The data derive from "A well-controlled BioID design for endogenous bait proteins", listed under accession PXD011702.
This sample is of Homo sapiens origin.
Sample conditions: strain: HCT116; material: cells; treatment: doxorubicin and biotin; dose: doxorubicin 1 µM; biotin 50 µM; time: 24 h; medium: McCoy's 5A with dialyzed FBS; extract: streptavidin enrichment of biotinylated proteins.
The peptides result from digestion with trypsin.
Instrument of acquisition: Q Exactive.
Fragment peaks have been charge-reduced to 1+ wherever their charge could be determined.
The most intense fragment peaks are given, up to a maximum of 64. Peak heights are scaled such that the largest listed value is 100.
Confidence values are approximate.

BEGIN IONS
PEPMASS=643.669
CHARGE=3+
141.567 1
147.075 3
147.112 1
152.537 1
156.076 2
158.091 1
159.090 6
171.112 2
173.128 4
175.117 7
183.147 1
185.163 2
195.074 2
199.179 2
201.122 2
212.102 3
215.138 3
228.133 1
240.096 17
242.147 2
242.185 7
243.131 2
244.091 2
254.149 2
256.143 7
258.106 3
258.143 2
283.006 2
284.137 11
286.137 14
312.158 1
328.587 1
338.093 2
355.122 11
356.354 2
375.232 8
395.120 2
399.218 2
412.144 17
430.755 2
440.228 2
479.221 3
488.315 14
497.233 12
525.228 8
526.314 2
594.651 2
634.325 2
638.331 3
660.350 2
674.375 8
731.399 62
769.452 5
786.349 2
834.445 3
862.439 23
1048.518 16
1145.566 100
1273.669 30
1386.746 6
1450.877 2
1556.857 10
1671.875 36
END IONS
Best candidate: EQDGIIKPWMGGEISLR
Match confidence: near certain
Chemical formula: C85H137N23O26S
Matched intensity: 85%
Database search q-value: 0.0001
Organism: Escherichia coli
Precursor neutral mass: 1927.985 Da
Specificity: one end was not made by the enzyme
Interpreted peaks: 175.117 [y1], 375.232 [y3], 488.315 [y4], 674.375 [y6], 731.399 [y7], 862.439 [y8], 1048.518 [y9], 1145.566 [y10], 1273.669 [y11], 1386.746 [y12], 1556.857 [y14], 1671.875 [y15], 258.106 [b2], 158.091 [y1-17], 240.096 [b2-18], 355.122 [b3-18], 412.144 [b4-18], 525.228 [b5-18], 171.112 [int GI], 173.128 [int IS-28], 201.122 [int IS], 215.138 [int EI-28], 242.185 [int IK], 243.131 [int EI], 244.091 [int QD], 256.143 [int PW-28], 284.137 [int PW], 286.137 [int DGI], 399.218 [int DGII], 159.090 [immonium W]